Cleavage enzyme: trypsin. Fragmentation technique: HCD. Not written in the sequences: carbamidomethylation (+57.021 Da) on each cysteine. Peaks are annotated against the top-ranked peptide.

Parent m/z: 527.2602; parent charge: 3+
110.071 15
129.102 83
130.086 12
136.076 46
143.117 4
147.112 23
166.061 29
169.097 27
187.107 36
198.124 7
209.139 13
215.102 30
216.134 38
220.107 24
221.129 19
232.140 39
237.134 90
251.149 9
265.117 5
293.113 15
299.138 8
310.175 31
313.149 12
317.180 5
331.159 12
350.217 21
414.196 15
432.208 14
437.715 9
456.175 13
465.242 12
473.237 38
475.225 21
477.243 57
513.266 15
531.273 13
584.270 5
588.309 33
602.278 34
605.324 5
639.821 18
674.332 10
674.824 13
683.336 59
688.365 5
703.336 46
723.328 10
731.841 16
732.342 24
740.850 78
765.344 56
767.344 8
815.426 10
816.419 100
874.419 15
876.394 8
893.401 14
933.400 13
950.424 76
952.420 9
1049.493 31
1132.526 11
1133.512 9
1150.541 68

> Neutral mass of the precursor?
In daltons, 1578.759, from (m/z − 1.00728) × 3.

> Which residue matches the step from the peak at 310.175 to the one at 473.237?
Spacing 163.062 -> tyrosine (Y), residue mass 163.063.

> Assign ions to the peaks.
147.112 y1 +K, 310.175 y2 +Y, 473.237 y3 +Y, 602.278 y4 +E, 765.344 y5 +Y, 893.401 y6 +Q, 950.424 y7 +G, 1049.493 y8 +V, 1150.541 y9 +T, 639.821 y10^2+ +K, 683.336 y11^2+ +S, 740.850 y12^2+ +D, 215.102 b2 +VD, 531.273 b5 +SKT, 815.426 b8 +VGQ, 129.102 y1-H2O, 130.086 y1-NH3, 584.270 y4-H2O, 933.400 y7-NH3, 1132.526 y9-H2O, 1133.512 y9-NH3, 674.332 y11-H2O^2+, 674.824 y11-NH3^2+, 731.841 y12-H2O^2+, 732.342 y12-NH3^2+, 513.266 b5-H2O, 187.107 a2, 198.124 int. SK-H2O, 216.134 int. SK, 265.117 int. YE-CO, 293.113 int. YE, 313.149 int. DSK-H2O, 317.180 int. SKT, 331.159 int. DSK, 432.208 int. DSKT, 456.175 int. YEY, 136.076 immonium Y

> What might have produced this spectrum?
#1 VDSKTVGQYEYYK, 0.99

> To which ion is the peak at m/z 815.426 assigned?
Ion: b8. m/z: 815.426. Corresponds to the first 8 residues (VDSKTVGQ), charge 1+.

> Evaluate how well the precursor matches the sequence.
The calculated m/z is 527.2595, so the error is +1.4 ppm.